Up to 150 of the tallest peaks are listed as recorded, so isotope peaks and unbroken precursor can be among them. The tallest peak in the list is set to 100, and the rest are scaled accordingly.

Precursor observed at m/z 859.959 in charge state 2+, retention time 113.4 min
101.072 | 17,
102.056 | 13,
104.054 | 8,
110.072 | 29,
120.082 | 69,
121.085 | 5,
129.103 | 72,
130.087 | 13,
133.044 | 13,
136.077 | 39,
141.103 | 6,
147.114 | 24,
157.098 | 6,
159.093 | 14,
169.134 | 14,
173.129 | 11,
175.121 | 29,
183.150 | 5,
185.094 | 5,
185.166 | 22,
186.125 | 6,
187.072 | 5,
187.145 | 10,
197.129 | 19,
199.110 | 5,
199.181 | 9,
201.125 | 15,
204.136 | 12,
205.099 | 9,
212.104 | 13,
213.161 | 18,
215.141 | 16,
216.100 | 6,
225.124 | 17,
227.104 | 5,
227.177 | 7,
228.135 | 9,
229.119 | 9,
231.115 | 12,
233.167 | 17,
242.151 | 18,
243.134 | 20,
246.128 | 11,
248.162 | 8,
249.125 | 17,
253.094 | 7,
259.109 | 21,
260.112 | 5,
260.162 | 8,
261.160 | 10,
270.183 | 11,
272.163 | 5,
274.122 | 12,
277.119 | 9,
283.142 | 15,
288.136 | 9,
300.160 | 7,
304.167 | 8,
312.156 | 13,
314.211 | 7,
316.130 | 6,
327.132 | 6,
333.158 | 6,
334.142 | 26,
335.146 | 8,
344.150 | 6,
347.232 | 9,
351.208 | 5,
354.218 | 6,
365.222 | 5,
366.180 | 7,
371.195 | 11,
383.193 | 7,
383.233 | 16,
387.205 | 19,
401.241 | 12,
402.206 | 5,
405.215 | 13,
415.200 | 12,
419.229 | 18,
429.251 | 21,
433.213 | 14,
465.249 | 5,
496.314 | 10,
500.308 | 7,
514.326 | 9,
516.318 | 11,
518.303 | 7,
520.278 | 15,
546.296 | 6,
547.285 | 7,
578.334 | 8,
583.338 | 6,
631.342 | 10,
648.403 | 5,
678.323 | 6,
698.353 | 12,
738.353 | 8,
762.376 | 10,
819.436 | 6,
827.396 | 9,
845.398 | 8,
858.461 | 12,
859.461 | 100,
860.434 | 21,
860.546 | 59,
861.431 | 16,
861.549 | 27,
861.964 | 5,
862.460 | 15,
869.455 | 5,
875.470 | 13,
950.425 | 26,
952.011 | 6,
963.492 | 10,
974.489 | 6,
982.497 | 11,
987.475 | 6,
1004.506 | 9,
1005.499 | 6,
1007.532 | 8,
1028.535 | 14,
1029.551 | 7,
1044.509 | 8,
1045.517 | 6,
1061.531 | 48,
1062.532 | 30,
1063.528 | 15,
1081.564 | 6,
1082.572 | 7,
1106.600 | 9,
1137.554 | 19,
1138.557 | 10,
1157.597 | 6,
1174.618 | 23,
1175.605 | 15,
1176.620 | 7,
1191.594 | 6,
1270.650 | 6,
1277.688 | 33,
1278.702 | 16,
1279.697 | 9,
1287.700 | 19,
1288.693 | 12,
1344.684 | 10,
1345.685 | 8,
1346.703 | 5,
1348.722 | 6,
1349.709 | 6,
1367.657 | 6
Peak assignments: 136.077 imm(Y), 1277.688 y11, 175.121 y1, 243.134 b2, 101.072 imm(Q), 225.124 b2-H2O, 1278.702 y11 isotope, 215.141 a2, 102.056 a1, 371.195 b3, 982.497 y8, 1279.697 y11 2nd isotope, 1082.572 y9 isotope, 1348.722 y12, 1081.564 y9, 819.436 y7
Assignment: [+42.0106]-SIQAPVVYLNTSTQR (0.90)
Elemental formula: C75H123N21O25 | Theoretical neutral mass: 1717.8999 Da | Share of listed intensity explained: 13% | Bonds covered: 7 of 14 | Protein: T-complex protein 1 subunit gamma (CCT3, Q5AK16) | Position in protein: 2-16 | Species: Candida albicans
Likely also present: EFGVLLGELNQTNGTK (2+), giving 147.114 y1, 248.162 y2, 277.119 b2, 334.142 b3, 419.229 y4, 433.213 b4, 520.278 y5, 546.296 b5, 762.376 y7, 1004.506 y9, 1061.531 y10, 1287.700 y12

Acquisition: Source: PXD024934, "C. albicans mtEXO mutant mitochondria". Source species: Candida albicans. Recorded for this sample: material: isolated mitochondria; extract: FASP trypsin digest. Digestion was done with trypsin. The mass spectrometer used was LTQ Orbitrap Elite, with HCD as the fragmentation method.